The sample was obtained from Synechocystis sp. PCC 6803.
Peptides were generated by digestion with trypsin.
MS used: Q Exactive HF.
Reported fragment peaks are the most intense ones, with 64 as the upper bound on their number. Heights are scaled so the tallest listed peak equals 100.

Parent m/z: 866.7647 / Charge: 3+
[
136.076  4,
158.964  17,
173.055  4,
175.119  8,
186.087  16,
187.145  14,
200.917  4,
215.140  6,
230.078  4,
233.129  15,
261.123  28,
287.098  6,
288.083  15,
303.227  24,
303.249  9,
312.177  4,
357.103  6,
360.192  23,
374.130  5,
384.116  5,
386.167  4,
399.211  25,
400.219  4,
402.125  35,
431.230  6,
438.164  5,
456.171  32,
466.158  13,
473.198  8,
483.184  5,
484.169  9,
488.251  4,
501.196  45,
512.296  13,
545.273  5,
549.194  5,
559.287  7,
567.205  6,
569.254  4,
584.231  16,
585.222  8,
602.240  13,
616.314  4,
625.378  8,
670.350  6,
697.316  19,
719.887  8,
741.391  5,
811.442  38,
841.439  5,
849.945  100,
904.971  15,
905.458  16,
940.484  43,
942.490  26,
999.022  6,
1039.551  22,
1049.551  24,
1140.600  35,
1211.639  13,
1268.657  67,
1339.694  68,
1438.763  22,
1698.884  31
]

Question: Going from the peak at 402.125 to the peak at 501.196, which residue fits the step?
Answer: The match is valine (V): gap 99.071, residue mass 99.068.

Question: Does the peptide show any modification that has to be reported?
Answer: No modifications to list.

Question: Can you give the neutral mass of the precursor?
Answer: The calculation (m/z − 1.00728) × 3 returns 2597.272 Da.

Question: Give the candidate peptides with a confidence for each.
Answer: DGDNVTIGQPYVAGATVEGEILSHR
Confidence in the match: 0.99

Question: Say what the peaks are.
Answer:
849.945 y16++
1339.694 y13+
1268.657 y12+
501.196 b5+
940.484 y8+
811.442 y7+
402.125 b4+
1140.600 y10+
1698.884 y16+
261.123 int PY
942.490 y18++
399.211 y3+
1049.551 y20++
360.192 int PYV
1039.551 y9+
1438.763 y14+
697.316 b7-H2O+
186.087 int GQ
905.458 y17-NH3++
584.231 b6-H2O+
288.083 b3+
904.971 y17-H2O++
233.129 int PY-CO
187.145 int TI-CO
602.240 b6+
1211.639 y11+
512.296 y4+
484.169 b5-NH3+
473.198 a5+
175.119 y1+
719.887 y14++
625.378 y5+
585.222 b6-NH3+
559.287 int PYVAGA
431.230 int PYVA
215.140 int TI
999.022 y19++
670.350 y13++
287.098 int GDN
384.116 b4-H2O+
483.184 b5-H2O+
374.130 a4+
841.439 y16-NH3++
386.167 int GDNV
173.055 b2+
312.177 y2+
136.076 imm(Y)
230.078 int DN
400.219 int TIGQ
488.251 int QPYV

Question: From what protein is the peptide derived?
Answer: Large ribosomal subunit protein bL21 (rplU, P74266), residues 44 to 68.

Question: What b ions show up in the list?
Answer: b2, b3, b4, b5 and b6.

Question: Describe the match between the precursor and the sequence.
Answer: By calculation the m/z is 866.7647, which means an error of 0.0 ppm.

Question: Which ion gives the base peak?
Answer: For m/z 849.945, the assignment is y16++: the last 16 residues (PYVAGATVEGEILSHR), charge 2+.